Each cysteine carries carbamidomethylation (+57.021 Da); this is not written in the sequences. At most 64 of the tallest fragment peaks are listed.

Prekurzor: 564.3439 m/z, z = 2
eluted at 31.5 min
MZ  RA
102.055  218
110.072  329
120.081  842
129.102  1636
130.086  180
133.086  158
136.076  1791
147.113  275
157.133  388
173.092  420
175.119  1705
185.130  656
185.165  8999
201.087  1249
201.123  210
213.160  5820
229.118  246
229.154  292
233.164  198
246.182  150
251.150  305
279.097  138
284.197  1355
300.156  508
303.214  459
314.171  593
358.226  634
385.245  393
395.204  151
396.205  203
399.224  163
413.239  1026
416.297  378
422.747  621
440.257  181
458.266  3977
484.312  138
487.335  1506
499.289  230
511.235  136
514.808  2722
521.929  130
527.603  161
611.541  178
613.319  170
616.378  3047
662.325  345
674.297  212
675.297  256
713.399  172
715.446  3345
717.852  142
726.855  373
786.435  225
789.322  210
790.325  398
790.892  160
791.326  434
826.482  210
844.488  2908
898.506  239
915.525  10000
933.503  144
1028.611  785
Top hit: VLAEVEALKR
Posterior probability: 99%
Modifications: none
Formula: C50H90N14O15
Calculated mass: 1126.6710 Da
Share of listed intensity explained: 83%
Bonds covered: 9 of 9
Protein's organism: Homo sapiens
Assigned peaks:
102.055: imm. E
157.133: int. LA-CO
173.092: int. AE-CO
175.119: y1
185.130: int. LA
185.165: a2
201.087: int. AE
201.123: int. EV-CO
213.160: b2
229.118: int. EV
284.197: b3
300.156: int. AEV
303.214: y2
314.171: int. LAE
358.226: y6(2+)
385.245: a4
413.239: b4
416.297: y3
422.747: y7(2+)
458.266: y8(2+)
487.335: y4
514.808: y9(2+)
616.378: y5
715.446: y6
826.482: y7-H2O
844.488: y7
898.506: y8-NH3
915.525: y8
1028.611: y9

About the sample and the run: Sample origin: Homo sapiens. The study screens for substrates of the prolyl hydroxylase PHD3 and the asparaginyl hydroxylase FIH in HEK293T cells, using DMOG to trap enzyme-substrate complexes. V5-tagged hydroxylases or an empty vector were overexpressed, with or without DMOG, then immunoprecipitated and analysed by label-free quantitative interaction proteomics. Recorded for this sample: strain: HEK293T; medium: DMEM with 10% fetal calf serum and 2 mM glutamine; method: Q Exactive, HCD, label-free. Digestion enzyme: trypsin. Note that fragmentation was by HCD.